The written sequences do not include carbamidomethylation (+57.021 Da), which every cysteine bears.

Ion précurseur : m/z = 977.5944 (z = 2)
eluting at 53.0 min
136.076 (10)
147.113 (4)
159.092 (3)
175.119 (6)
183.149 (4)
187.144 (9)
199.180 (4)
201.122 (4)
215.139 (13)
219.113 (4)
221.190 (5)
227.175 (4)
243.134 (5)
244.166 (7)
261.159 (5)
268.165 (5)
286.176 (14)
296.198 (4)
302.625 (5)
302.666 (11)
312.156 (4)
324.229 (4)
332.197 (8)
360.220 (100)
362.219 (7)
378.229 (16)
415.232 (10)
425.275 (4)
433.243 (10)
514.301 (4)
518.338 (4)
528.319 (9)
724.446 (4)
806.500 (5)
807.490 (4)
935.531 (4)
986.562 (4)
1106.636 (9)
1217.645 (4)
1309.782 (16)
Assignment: TLAFLVPLLTWIQTLPK (highly likely)
Backbone bonds with an ion: 7 of 16
Taxon: Echinococcus multilocularis
Neutral mass: 1953.174 Da
Order not shown by the fragments: T1-L2, L5-V6, P7-L9, T10-L15
Fragment ions:
147.11 y1
244.17 y2
986.56 y8
1309.78 y11
215.14 b2
286.18 b3
433.24 b4
268.17 b3-H2O
415.23 b4-H2O
528.32 b5-H2O
724.45 b7-H2O
187.14 a2
324.23 int. PLL
332.20 int. LAF
425.28 int. PLLT
514.30 int. LLTW
159.09 imm W

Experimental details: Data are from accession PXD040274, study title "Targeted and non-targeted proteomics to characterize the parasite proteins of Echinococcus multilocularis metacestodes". This one is from Echinococcus multilocularis. Vesicle tissue lysed in 8 M urea, reduced, alkylated, short SDS-PAGE, lane cut into five slices, in-gel trypsin digestion; nanoLC C18 40-min gradient on Q Exactive, data-dependent top-10 label-free acquisition. Recorded for this sample: material: metacestode vesicle tissue; method: nanoLC C18, Q Exactive, data-dependent label-free. Proteins were proteolysed with trypsin. How were the ions fragmented? By HCD.